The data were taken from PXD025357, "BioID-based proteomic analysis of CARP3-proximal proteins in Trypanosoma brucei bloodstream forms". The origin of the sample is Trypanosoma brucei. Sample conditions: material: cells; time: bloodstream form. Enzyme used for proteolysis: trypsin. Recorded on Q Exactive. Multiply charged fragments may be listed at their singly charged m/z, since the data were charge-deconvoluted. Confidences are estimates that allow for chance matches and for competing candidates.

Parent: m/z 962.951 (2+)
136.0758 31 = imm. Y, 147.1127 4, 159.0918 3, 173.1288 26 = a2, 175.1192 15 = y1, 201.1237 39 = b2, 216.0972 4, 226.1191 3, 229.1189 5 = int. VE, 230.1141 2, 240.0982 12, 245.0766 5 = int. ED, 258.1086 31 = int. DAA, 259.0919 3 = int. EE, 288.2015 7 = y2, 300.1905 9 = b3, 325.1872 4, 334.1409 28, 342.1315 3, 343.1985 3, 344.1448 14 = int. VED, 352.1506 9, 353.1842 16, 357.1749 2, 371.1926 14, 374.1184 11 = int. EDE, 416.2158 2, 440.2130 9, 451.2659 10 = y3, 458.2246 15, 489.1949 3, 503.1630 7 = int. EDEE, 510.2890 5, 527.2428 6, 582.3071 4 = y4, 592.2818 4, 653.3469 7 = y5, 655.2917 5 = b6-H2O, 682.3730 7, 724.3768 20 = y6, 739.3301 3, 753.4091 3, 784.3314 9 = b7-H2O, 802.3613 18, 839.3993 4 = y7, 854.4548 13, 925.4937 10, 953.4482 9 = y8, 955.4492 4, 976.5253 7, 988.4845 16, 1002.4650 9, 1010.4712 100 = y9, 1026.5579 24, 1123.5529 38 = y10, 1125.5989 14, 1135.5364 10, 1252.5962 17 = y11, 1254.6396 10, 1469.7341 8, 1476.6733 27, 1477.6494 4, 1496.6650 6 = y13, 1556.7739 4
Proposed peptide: SIVEDEEIGNDAAMYIR
Chance of being right: 0.99
Mods: none
Formula: C81H129N21O31S
Bonds covered: 14 of 16
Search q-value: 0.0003
Protein: ATP-dependent DEAD/H RNA helicase, putative (Tb03.48O8.220, Q582X2)
Protein positions: 310-326